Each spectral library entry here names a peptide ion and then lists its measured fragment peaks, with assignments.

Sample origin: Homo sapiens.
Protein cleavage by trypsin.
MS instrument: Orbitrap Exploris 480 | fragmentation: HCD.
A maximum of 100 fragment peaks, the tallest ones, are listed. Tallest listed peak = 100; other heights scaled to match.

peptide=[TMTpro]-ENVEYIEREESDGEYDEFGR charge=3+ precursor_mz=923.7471
{112.09, 15} imm(R-NH3) / {113.37, 9} / {113.91, 9} / {120.08, 25} imm(F)
{136.08, 55} imm(Y) / {147.57, 9} / {158.09, 21} y1-NH3 / {175.12, 39} y1
{211.18, 9} / {215.11, 11} y2-NH3 / {217.73, 9} / {226.66, 15}
{230.17, 25} / {232.14, 10} y2 / {240.41, 8} / {244.53, 9}
{268.02, 9} / {305.21, 26} tag ion / {305.41, 9} / {362.18, 17} y3-NH3
{379.21, 50} y3 / {408.14, 12} internal-EYD / {434.26, 10} b1 / {490.24, 13} y4-H2O
{508.25, 100} y4 / {520.30, 9} a2 / {548.30, 16} b2 / {580.04, 11}
{617.24, 11} / {645.66, 9} / {647.37, 17} b3 / {752.44, 10}
{762.98, 11} / {776.41, 34} b4 / {777.89, 11} / {784.53, 9}
{786.34, 31} y6 / {794.83, 13} y13++ / {899.43, 16} b12++ / {939.48, 25} b5
{964.54, 9} / {972.41, 96} y8 / {1022.44, 11} / {1131.51, 14} b16++
{1174.47, 11} y10 / {1175.46, 13} y10 iso1 / {1304.54, 16} / {1305.56, 33}
{1321.56, 12} / {1457.40, 13} / {1469.40, 11} / {1641.72, 13}
{1643.74, 27} / {1713.03, 13} / {1770.31, 11} / {1822.41, 10}
{1831.71, 11} / {2386.04, 16} / {2386.61, 13} / {2387.70, 14}
{2468.95, 21}
Conf.: 99%

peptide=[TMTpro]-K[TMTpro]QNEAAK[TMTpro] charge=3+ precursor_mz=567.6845
{110.07, 6} / {173.15, 12} / {175.12, 13} / {175.16, 7}
{178.17, 8} / {179.17, 11} / {190.05, 17} / {222.16, 6}
{230.17, 100} / {232.18, 21} / {233.18, 41} / {248.19, 6}
{293.19, 7} / {305.21, 54} tag ion / {322.24, 10} / {355.26, 13}
{369.26, 14} b1++ / {388.29, 37} / {451.32, 61} y1 / {461.30, 6}
{463.28, 7} / {490.31, 13} b3++ / {490.81, 7} / {522.36, 46} y2
{534.32, 6} / {540.84, 12} / {554.83, 24} b4++ / {576.38, 9}
{577.38, 18} / {579.39, 7} / {580.39, 11} / {581.39, 13}
{582.40, 16} / {590.35, 21} b5++ / {593.39, 45} y3 / {625.87, 7} b6++
{678.38, 6} / {698.92, 9} / {704.43, 10} y4-H2O / {705.44, 11}
{708.45, 7} / {709.46, 7} / {710.46, 8} / {722.43, 22} y4
{736.45, 10} / {737.52, 9} b1 / {762.45, 7} / {764.96, 7}
{770.46, 22} / {770.96, 33} / {772.97, 34} / {773.47, 35}
{818.48, 6} / {819.48, 9} / {823.49, 7} / {824.50, 10}
{836.48, 30} y5 / {924.54, 8} / {946.53, 7} y6-H2O / {947.52, 24} y6-NH3
{951.54, 10} / {952.54, 11} / {964.54, 28} y6 / {1018.56, 8}
{1019.56, 14} / {1021.57, 8} / {1023.58, 10} / {1024.58, 12}
{1089.60, 7} / {1090.60, 10} / {1093.61, 10} / {1094.61, 10}
{1095.62, 12} / {1108.67, 9} / {1179.70, 8} b5 / {1235.70, 7}
{1236.70, 11} / {1240.72, 8} / {1241.72, 8} / {1242.72, 13}
{1298.74, 7} / {1307.74, 7} / {1308.74, 11} / {1314.76, 10}
{1315.76, 15} / {1357.77, 8} / {1360.77, 8} / {1361.76, 13}
{1363.75, 13} / {1367.77, 7} / {1369.77, 12} / {1371.78, 16}
{1373.78, 14} / {1378.78, 41} / {1380.78, 71} / {1384.79, 23}
{1386.80, 44} / {1388.80, 55} / {1390.81, 70} / {1392.81, 50}
Conf.: 99%

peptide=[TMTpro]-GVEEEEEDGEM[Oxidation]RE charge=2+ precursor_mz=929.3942
{110.26, 3} / {111.54, 2} / {112.05, 3} / {112.09, 5} imm(R-NH3)
{114.99, 3} / {115.09, 3} / {136.94, 3} / {140.61, 3}
{148.98, 3} / {155.87, 3} / {175.12, 4} / {187.07, 3}
{198.12, 5} / {205.18, 3} / {223.12, 5} / {226.67, 5}
{230.17, 8} / {233.18, 5} / {240.15, 4} / {258.16, 5}
{259.09, 6} / {287.14, 10} y2-NH3 / {304.16, 9} y2 / {305.21, 5} tag ion
{330.14, 4} / {355.45, 3} / {362.24, 20} b1 / {370.12, 3}
{370.17, 4} / {387.20, 37} y3-CH4SO / {412.73, 3} / {426.21, 6}
{433.31, 8} a2 / {444.22, 7} / {451.20, 7} y3 / {461.30, 16} b2
{487.23, 5} / {556.23, 5} / {559.25, 3} / {573.26, 100} y5-CH4SO
{590.35, 17} b3 / {596.77, 3} / {617.27, 4} / {622.24, 4}
{637.26, 16} y5 / {671.26, 4} / {688.29, 12} y6-CH4SO / {719.39, 15} b4
{796.88, 5} / {817.33, 11} y7-CH4SO / {832.88, 12} / {848.43, 12} b5
{854.39, 10} / {888.40, 4} / {897.40, 43} p-CH4SO++ / {946.37, 16} y8-CH4SO
{977.48, 10} b6 / {1002.68, 3} / {1010.38, 4} y8 / {1075.42, 12} y9-CH4SO
{1106.52, 8} b7 / {1204.46, 13} y10-CH4SO / {1221.55, 18} b8 / {1237.53, 3}
{1278.57, 4} b9 / {1333.51, 8} y11-CH4SO / {1432.58, 7} / {1490.61, 4}
{1503.63, 5} / {1504.63, 7} / {1507.64, 6} / {1509.65, 9}
{1547.63, 7} / {1550.63, 5} / {1552.65, 4} / {1553.63, 4}
{1564.65, 5} / {1615.65, 7} / {1616.64, 7} / {1618.65, 7}
{1620.67, 7} / {1621.66, 12} / {1632.67, 19} / {1633.67, 43}
{1636.68, 21} / {1637.68, 25} / {1638.68, 39}
Conf.: 99%

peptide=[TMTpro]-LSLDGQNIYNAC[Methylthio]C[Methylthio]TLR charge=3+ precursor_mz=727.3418
{120.08, 46} / {122.28, 18} / {136.08, 84} imm(Y) / {149.05, 26}
{159.19, 19} / {163.54, 18} / {172.07, 23} / {175.12, 44} y1
{186.09, 26} internal-GQ / {187.11, 20} / {190.08, 25} / {200.14, 25}
{200.76, 17} / {226.67, 26} / {244.21, 18} / {278.11, 24} internal-YN
{282.42, 19} / {283.10, 39} / {285.01, 39} / {285.62, 20}
{300.13, 26} internal-GQN / {305.21, 26} tag ion / {317.38, 19} / {323.23, 41}
{335.02, 18} / {341.02, 25} / {355.07, 35} / {359.03, 41}
{418.30, 79} b1 / {487.32, 37} b2-H2O / {505.33, 100} b2 / {590.42, 25} a3
{618.42, 78} b3 / {636.40, 21} / {733.44, 90} b4 / {758.28, 34} y6
{790.46, 23} b5 / {829.00, 20} / {849.68, 22} / {872.33, 69} y7
{918.52, 66} b6 / {1032.57, 39} b7 / {1035.39, 74} y8 / {1151.74, 22}
{1392.42, 20} / {1418.33, 23} / {2130.94, 24}
Conf.: 99%

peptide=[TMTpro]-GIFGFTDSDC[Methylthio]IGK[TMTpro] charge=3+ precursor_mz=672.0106
{120.08, 100} imm(F) / {136.06, 19} / {136.08, 20} / {152.06, 22}
{172.27, 12} / {195.64, 12} / {208.84, 12} / {215.97, 11}
{226.66, 17} / {226.67, 21} / {230.17, 17} / {292.63, 14}
{305.21, 23} tag ion / {323.23, 35} / {333.21, 41} / {340.70, 14}
{356.06, 14} / {407.31, 11} / {451.32, 13} y1 / {452.28, 22}
{472.72, 13} / {475.32, 33} b2 / {502.48, 12} / {508.34, 62} y2
{622.39, 24} b3 / {679.41, 50} b4 / {730.65, 12} / {768.95, 13}
{826.48, 12} b5 / {861.50, 12} / {992.91, 15} / {1386.63, 15}
{1469.43, 13} / {2065.11, 15}
Conf.: 99%